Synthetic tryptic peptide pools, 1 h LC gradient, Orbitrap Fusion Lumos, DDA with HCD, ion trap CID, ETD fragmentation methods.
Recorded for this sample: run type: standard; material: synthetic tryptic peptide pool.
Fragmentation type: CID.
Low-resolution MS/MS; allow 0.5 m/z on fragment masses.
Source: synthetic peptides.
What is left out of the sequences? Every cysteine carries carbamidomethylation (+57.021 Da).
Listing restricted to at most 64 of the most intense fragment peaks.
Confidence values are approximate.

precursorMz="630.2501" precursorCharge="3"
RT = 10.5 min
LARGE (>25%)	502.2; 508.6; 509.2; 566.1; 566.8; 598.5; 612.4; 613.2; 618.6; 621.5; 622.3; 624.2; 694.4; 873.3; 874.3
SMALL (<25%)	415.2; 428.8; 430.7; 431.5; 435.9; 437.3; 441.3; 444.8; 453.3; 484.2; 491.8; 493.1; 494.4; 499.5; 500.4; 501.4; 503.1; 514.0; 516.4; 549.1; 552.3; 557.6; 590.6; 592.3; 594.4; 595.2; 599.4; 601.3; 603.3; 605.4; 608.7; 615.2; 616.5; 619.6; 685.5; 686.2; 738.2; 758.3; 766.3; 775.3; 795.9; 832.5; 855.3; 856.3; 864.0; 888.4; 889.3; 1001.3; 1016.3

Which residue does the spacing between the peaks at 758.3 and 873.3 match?
Spacing 115.0 -> aspartate (D), residue mass 115.0.

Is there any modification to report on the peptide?
No, nothing to report.

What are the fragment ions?
415.2 [y4] | 502.2 [y5 +S] | 758.3 [y7 +QQ] | 873.3 [y8 +D] | 437.3 [y8^2] | 1001.3 [y9 +Q] | 441.3 [b4] | 615.2 [b6 +SS] | 775.3 [b7 +C] | 888.4 [b8 +L] | 444.8 [b8^2] | 1016.3 [b9 +Q] | 508.6 [b9^2] | 694.4 [b12^2 +DQQ] | 864.0 [b15^2 +SDH] | 621.5 [b11-H2O^2] | 503.1 [y5 M+1] | 874.3 [y8 M+1] | 889.3 [b8 M+1]

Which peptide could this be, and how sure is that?
SSEHSSCLQDQQSDHSG, probability 99%

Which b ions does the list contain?
b4, b6, b7, b8, b9, b12 and b15.

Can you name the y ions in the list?
y4, y5, y7, y8 and y9.

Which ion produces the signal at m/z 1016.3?
m/z 1016.3 is assigned as b9, that is, the first 9 residues (SSEHSSCLQ), charge 1+.